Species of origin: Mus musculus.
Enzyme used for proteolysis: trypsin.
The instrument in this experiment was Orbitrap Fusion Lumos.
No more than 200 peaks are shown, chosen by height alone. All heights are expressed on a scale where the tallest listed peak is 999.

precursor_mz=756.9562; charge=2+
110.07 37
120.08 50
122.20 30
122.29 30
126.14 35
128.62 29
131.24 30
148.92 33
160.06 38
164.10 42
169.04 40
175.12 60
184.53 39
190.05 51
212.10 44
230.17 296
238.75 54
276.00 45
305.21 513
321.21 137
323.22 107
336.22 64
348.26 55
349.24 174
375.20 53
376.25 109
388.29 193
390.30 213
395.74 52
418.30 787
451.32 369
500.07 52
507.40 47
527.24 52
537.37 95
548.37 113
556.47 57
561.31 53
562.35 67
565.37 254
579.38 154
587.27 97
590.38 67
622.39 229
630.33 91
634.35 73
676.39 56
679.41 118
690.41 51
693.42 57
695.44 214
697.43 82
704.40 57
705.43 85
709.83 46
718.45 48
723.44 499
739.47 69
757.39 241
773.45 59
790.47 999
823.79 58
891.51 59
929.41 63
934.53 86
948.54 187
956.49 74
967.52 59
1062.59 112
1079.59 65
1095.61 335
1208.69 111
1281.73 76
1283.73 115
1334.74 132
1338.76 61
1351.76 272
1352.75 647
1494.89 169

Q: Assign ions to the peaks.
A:
| m/z | ion |
|---|---|
| 451.32 | y1 +K(+304.21) |
| 579.38 | y2 +Q |
| 693.42 | y3 +N |
| 790.47 | y4 +P |
| 395.74 | y4²⁺ |
| 891.51 | y5 +T |
| 948.54 | y6 +G |
| 1095.61 | y7 +F |
| 418.30 | b1 +(+304.21)-L |
| 565.37 | b2 +F |
| 622.39 | b3 +G |
| 723.44 | b4 +T |
| 934.53 | b6 +PN |
| 1062.59 | b7 +Q |
| 562.35 | y2-NH3 |
| 676.39 | y3-NH3 |
| 773.45 | y4-NH3 |
| 705.43 | b4-H2O |
| 390.30 | a1 |
| 537.37 | a2 |
| 695.44 | a4 |
| 212.10 | int(PN) |
| 120.08 | Imm-F |
| 305.21 | cleaved tag |

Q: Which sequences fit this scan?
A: (+304.21)-LFGTPNQK(+304.21) [99%]

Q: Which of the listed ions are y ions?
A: y1, y2, y3, y4, y5, y6 and y7.